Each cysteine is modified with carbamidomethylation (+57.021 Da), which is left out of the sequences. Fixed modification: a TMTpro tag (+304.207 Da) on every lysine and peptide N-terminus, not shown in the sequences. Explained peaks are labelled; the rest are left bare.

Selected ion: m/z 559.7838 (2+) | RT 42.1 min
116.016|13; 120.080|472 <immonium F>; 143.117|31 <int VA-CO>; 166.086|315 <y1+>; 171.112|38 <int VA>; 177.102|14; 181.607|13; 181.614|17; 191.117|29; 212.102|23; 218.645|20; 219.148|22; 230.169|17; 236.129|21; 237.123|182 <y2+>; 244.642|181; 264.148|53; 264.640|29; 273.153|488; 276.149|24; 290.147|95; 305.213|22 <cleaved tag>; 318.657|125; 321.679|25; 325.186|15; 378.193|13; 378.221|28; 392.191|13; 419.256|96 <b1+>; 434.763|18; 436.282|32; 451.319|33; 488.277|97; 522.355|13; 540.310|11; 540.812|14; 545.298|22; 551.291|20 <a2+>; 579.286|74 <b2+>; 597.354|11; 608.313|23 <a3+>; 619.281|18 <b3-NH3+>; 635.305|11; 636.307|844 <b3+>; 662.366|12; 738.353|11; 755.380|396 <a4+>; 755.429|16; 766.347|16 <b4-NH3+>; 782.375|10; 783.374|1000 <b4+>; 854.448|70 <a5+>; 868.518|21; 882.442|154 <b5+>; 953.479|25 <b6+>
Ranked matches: {"NCGFVAF": "99%"}
Monoisotopic mass: 1117.5551 Da
Error: -1.8 ppm
Matched intensity: 70%
Cleavages seen: 6 of 6
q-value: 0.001
Taxon: Homo sapiens
Order not fixed by the main ion series: none

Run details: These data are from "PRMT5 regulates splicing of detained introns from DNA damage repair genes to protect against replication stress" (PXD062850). Taxonomy: Homo sapiens. Conditions of this sample: material: Merkel cell carcinoma cells. Cleaved with trypsin. Which instrument and fragmentation? Orbitrap Eclipse and HCD.